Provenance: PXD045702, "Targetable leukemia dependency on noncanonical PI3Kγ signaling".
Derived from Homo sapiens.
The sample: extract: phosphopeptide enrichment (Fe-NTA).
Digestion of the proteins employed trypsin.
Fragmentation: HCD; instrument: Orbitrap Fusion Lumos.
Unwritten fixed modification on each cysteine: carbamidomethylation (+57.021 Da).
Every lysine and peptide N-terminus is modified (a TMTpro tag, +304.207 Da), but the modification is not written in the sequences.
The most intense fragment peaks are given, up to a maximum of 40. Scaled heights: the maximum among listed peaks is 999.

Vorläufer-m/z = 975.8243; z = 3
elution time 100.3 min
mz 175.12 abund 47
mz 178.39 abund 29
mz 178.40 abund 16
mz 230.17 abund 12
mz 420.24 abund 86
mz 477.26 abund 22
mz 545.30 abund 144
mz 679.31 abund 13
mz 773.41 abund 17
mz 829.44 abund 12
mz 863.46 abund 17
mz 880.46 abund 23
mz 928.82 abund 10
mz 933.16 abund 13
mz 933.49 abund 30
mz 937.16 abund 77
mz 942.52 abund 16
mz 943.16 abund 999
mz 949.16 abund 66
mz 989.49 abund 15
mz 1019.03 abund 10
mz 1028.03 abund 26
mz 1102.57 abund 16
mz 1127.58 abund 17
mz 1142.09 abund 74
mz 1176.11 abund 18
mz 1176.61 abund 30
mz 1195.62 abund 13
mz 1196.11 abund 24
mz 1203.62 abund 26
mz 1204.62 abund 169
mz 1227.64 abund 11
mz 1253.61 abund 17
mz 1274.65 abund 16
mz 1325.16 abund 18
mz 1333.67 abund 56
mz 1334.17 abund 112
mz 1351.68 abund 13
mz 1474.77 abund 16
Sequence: DGPPSALGS(ph)RESLATLSELDLGAER
Conf.: probable
Elemental formula: C114[13C]7H203N32[15N]2O47P
Calculated mass: 2924.4453 Da
Precursor error: +2.0 ppm
Intensity explained: 78%
Bond coverage: 13 of 24
Taxon: Homo sapiens
Fragment ions:
* 175.12 = y1
* 420.24 = b1
* 477.26 = b2
* 545.30 = y5
* 773.41 = y7
* 829.44 = b6
* 863.46 = b15-H3PO4^2+
* 880.46 = y16^2+
* 942.52 = b7
* 943.16 = parent-H3PO4^3+
* 989.49 = y9
* 1028.03 = b18-H3PO4^2+
* 1102.57 = y10
* 1127.58 = y22-H3PO4^2+
* 1142.09 = b20-H3PO4^2+
* 1176.11 = y23-H3PO4^2+
* 1176.61 = y23-H3PO4^2+ isotope
* 1203.62 = y11
* 1204.62 = y24-H3PO4^2+
* 1253.61 = y24^2+
* 1274.65 = y12
* 1474.77 = y14